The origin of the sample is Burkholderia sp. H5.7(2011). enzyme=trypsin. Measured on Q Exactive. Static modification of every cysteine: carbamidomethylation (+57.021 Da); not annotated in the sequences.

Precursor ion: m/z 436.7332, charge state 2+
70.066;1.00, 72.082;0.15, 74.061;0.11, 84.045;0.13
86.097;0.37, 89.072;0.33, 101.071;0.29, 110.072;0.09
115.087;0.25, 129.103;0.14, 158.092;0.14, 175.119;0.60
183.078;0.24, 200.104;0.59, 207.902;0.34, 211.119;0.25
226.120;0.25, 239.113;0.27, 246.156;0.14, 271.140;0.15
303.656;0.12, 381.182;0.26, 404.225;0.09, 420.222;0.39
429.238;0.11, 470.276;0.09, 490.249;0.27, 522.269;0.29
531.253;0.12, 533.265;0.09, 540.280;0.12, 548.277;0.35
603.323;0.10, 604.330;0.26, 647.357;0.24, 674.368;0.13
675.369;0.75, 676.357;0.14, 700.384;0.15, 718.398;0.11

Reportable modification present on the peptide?
Nope.

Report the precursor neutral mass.
It comes to 871.452 Da, via (m/z − 1.00728) × 2.

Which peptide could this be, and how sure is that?
QPNISSAR
Match confidence: 0.95
Not ruled out: none

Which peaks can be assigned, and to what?
70.07 immonium P, 84.05 immonium Q-NH3, 86.10 immonium L/I, 101.07 a1, 158.09 y1-NH3, 175.12 y1, 226.12 b2, 246.16 y2, 420.22 y4, 522.27 b5-H2O, 540.28 b5, 647.36 y6

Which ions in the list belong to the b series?
b2 and b5.

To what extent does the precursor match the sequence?
The m/z calculates to 436.7329, so the error is +0.8 ppm.

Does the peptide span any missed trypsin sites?
It has none.

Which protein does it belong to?
Dihydrodipicolinate synthase family protein (DPR02_16110, A0AAP4VS38, Burkholderia cepacia), residues 2 to 9.